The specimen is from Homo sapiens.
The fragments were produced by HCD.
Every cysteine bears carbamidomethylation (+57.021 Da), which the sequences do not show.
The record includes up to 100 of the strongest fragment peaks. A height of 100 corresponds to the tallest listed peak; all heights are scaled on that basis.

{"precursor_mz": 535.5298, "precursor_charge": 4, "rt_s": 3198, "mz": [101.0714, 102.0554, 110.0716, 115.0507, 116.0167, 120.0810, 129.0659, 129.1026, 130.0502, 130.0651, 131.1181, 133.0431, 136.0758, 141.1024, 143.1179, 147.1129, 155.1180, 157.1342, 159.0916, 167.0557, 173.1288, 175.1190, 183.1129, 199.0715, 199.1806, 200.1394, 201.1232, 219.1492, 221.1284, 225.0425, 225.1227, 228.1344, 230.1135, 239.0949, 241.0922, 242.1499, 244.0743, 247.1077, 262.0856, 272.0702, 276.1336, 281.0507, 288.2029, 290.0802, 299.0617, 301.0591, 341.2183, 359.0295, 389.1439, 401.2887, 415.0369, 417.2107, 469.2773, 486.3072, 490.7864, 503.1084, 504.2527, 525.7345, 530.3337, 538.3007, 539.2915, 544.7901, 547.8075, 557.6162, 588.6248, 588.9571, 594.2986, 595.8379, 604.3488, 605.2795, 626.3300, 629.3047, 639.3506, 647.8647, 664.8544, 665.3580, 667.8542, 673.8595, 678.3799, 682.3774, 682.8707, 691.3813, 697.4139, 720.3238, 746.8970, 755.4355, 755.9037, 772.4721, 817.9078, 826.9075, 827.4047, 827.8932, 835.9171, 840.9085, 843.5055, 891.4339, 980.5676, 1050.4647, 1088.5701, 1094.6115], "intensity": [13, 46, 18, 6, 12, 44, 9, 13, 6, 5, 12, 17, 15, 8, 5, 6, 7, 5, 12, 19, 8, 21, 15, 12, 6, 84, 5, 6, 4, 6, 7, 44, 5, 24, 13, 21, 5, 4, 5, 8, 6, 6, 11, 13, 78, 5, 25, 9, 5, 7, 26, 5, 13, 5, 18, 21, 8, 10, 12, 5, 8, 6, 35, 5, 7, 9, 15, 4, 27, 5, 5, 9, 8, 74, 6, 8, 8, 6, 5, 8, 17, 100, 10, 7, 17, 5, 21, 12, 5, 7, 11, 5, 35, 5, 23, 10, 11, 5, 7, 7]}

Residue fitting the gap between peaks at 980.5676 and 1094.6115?
They sit 114.0439 apart, and that matches asparagine (N) (residue mass 114.0429).

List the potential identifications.
NLLQCESSLNHAKEILRN (almost certain, 99%)

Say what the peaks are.
772.4721 y6
843.5055 y7
980.5676 y8
490.7864 y8++
1094.6115 y9
547.8075 y9++
604.3488 y10++
647.8647 y11++
691.3813 y12++
755.9037 y13++
835.9171 y14++
557.6162 y14+++
228.1344 b2
341.2183 b3
469.2773 b4
629.3047 b5
115.0507 y1-H2O
755.4355 y6-NH3
539.2915 y9-NH3++
595.8379 y10-NH3++
639.3506 y11-NH3++
682.3774 y12-H2O++
682.8707 y12-NH3++
746.8970 y13-H2O++
826.9075 y14-H2O++
827.4047 y14-NH3++
891.4339 y15-NH3++
200.1394 a2
173.1288 int(SL-CO)
183.1129 int(SL-H2O)
201.1232 int(SL)
242.1499 int(LQ)
262.0856 int(CE-CO)
272.0702 int(CE-H2O)
290.0802 int(CE)
101.0714 imm Q
102.0554 imm E
110.0716 imm H
133.0431 imm C(cam)

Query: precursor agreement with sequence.
That is an error of -0.1 ppm, since the calculated m/z is 535.5298.